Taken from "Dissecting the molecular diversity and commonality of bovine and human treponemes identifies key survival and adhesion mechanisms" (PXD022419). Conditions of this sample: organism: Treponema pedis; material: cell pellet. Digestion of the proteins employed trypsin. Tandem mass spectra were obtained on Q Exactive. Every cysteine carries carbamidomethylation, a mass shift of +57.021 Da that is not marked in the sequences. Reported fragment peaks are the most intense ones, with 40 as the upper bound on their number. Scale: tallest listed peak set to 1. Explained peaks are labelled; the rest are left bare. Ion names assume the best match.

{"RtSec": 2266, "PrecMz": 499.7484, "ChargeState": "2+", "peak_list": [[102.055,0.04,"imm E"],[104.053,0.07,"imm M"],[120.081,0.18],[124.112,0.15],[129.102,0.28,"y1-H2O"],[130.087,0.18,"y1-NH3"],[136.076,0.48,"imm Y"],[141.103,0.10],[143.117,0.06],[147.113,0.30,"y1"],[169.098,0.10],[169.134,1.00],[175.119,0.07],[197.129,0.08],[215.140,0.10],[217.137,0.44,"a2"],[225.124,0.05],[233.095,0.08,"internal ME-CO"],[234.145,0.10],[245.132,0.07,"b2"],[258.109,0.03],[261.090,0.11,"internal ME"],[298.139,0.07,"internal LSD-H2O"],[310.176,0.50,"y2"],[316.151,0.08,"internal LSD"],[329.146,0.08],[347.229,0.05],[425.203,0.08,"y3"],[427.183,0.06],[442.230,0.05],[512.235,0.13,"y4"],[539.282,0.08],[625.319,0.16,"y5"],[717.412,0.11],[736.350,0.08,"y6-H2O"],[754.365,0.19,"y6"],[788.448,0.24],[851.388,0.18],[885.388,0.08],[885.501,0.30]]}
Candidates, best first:
1. LMELSDYK (99%)
Modified residues: none; Chemical formula: C44H71N9O15S; Theoretical neutral mass: 997.4790 Da; Explained intensity: 51%; From protein: Uncharacterized protein TP-0789 domain-containing protein (TPE_2750, S5ZRA6); Precursor neutral mass: 997.482 Da
Looks chimeric with: IPAEQILSK/2 at m/z 499.80, with y2 234.145, y3 347.229, b5 539.282, y6 717.412, y7 788.448, y8 885.501